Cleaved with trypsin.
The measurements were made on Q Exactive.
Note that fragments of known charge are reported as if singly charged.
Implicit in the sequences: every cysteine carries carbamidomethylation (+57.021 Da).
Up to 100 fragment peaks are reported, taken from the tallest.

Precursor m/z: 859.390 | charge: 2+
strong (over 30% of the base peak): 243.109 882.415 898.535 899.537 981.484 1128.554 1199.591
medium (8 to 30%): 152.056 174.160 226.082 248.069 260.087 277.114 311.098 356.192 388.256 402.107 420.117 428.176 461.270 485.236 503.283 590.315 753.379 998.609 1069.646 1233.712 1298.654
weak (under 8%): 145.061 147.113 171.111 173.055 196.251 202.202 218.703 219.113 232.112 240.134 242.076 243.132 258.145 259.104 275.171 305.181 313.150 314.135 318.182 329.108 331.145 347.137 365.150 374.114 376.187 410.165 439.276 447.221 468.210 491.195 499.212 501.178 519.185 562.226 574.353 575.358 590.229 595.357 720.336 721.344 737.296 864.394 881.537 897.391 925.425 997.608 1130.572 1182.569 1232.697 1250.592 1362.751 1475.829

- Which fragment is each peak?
  145.06 is a2+; 147.11 is y1+; 171.11 is VA internal; 173.06 is b2+; 219.11 is AF internal; 242.08 is b3-H2O+; 248.07 is SC internal; 258.15 is y2-NH3+; 260.09 is b3+; 275.17 is y2+; 318.18 is VAF internal; 331.15 is CVA internal; 347.14 is SCV internal; 376.19 is FVE internal; 388.26 is y3+; 402.11 is b4-H2O+; 420.12 is b4+; 447.22 is AFVE internal; 491.20 is a5+; 501.18 is b5-H2O+; 503.28 is y4+; 519.19 is b5+; 562.23 is a6+; 590.23 is b6+; 590.32 is y5+; 721.34 is y12-NH3++; 737.30 is b7+; 753.38 is y6+; 864.39 is y7-H2O+; 882.42 is y7+; 981.48 is y8+; 1128.55 is y9+; 1182.57 is y10-NH3+; 1199.59 is y10+; 1298.65 is y11+

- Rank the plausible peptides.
  N(+0.98)GSCVAFVEYSDLQK (near certain)

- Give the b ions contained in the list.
  b2, b3, b4, b5, b6 and b7.

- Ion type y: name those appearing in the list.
  y1, y2, y3, y4, y5, y6, y7, y8, y9, y10 and y11.

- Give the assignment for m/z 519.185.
  m/z 519.185 is due to b5+, that is, the first 5 residues (NGSCV), charge 1+.